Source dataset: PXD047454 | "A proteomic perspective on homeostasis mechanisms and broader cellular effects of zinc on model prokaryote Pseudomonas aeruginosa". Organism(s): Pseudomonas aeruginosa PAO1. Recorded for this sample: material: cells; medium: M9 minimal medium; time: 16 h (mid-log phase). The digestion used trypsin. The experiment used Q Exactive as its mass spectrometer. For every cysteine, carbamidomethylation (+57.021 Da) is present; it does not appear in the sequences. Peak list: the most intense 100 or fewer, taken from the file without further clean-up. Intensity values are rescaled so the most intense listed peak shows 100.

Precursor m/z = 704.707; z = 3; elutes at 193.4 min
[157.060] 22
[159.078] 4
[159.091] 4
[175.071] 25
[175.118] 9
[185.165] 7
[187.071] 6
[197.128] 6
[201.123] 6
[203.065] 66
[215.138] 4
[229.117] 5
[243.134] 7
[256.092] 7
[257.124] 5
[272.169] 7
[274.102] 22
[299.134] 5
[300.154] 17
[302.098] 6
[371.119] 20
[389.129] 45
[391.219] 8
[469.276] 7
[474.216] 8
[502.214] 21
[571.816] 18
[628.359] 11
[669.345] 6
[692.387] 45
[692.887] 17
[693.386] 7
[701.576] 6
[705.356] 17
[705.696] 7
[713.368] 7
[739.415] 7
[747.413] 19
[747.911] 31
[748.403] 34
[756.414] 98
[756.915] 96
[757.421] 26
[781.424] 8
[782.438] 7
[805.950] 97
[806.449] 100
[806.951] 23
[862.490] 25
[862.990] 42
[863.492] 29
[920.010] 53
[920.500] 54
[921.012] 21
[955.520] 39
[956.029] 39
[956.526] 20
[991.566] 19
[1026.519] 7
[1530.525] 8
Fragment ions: y1 (175.118); y2 (272.169); y10++ (571.816); y11++ (628.359); y12++ (692.387); y13++ (756.414); y14++ (805.950); y15++ (862.490); y16++ (920.010); y17++ (955.520); b2 (203.065); b3 (274.102); b4 (389.129); b5 (502.214); y6-NH3 (713.368); y9-NH3 (1026.519); y13-H2O++ (747.413); b3-H2O (256.092); b4-H2O (371.119); a2 (175.071); a5 (474.216); internal DA-CO (159.078); internal DA (187.071); internal IS (201.123); internal EI-CO (215.138); internal DL (229.117); internal EI (243.134); internal QQ (257.124); internal ADL (300.154); internal DAD (302.098); internal LVQQ (469.276); y12++ isotope (692.887); y12++ 2nd isotope (693.386); y13-H2O++ isotope (747.911); y13++ isotope (756.915); y13++ 2nd isotope (757.421); y14++ isotope (806.449); y14++ 2nd isotope (806.951); y15++ isotope (862.990); y15++ 2nd isotope (863.492); y17++ isotope (956.029); y17++ 2nd isotope (956.526)
ID: SDADLVQQLVAEISSQRPR
Reliability: 99%
Modifications: none
Monoisotopic mass: 2111.0971 Da
Matched intensity: 82%
Bonds covered: 10 of 18
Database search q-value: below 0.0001
Source protein: HrgA protein (PA2730, Q9I0B2)
Protein positions: 52-70
Species: Pseudomonas aeruginosa